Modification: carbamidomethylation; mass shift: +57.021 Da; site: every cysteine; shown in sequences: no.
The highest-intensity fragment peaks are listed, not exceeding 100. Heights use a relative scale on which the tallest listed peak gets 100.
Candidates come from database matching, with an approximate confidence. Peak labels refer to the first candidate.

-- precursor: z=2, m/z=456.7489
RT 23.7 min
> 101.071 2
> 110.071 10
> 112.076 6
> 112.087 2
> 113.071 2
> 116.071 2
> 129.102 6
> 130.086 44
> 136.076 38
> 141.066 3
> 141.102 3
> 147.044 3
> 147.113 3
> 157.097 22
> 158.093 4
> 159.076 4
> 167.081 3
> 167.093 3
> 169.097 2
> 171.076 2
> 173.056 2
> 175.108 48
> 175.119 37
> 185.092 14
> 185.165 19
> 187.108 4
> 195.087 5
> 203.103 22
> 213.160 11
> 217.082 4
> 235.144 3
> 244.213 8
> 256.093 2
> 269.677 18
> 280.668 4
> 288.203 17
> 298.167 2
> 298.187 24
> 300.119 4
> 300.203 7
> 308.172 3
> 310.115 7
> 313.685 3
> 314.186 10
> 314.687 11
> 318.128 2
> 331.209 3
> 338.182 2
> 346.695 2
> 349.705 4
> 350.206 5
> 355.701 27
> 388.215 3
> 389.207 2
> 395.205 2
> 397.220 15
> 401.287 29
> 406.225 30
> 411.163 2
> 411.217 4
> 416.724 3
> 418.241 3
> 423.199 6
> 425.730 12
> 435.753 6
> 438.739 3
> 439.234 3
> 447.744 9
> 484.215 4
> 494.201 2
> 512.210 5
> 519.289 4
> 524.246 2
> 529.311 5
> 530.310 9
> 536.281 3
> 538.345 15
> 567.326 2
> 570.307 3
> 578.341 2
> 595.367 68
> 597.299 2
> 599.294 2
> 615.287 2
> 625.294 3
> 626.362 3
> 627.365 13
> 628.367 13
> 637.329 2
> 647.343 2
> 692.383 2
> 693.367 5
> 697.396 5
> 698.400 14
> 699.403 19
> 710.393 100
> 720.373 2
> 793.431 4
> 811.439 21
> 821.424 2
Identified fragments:
y1 +R: 175.119
y2 +I: 288.203
y3 +L: 401.287
y4 +H: 538.345
y4²⁺: 269.677
y5 +G: 595.367
y5²⁺: 298.187
y6 +D: 710.393
y6²⁺: 355.701
y7 +T: 811.439
y7²⁺: 406.225
b2 +TT: 203.103
b3 +D: 318.128
b5 +GH: 512.210
b6 +L: 625.294
y1-NH3: 158.093
y5-NH3: 578.341
y6-H2O: 692.383
y6-NH3: 693.367
y6-H2O²⁺: 346.695
y7-H2O: 793.431
y7-H2O²⁺: 397.220
b2-H2O: 185.092
b3-H2O: 300.119
b5-H2O: 494.201
b7-H2O: 720.373
a2: 175.108
a5: 484.215
a6: 597.299
p-H2O²⁺: 447.744
int(GH-CO): 167.093
int(DG): 173.056
int(GH): 195.087
int(TD): 217.082
int(GHL): 308.172
int(DGH): 310.115
int(TDGH): 411.163
int(DGHL): 423.199
immonium H: 110.071
immonium R-NH3: 112.087
Peptide call: TTDGHLIR
Reliability: near certain, 99%
PTMs: none
Elemental formula: C38H65N13O13
Theoretical neutral mass: 911.4825 Da
Intensity explained: 60%
Bonds covered: 7 of 7
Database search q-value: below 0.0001
Measured neutral mass: 911.483 Da
Residues whose order the peaks leave open: none

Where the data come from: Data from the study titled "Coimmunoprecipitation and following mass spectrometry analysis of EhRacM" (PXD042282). The biological material was derived from Entamoeba histolytica HM-1:IMSS. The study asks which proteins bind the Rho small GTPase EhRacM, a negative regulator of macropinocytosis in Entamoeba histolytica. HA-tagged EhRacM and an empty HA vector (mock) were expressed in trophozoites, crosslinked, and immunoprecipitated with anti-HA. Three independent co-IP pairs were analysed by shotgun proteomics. Experimental condition: strain: HM-1:IMSS; material: trophozoites; genotype: empty vector (pEhEx-HA mock); treatment: DSP crosslinking; medium: BIS medium; extract: anti-HA co-immunoprecipitation eluate. The protein sample was treated with trypsin for digestion. Analysis was carried out on Orbitrap Fusion Lumos.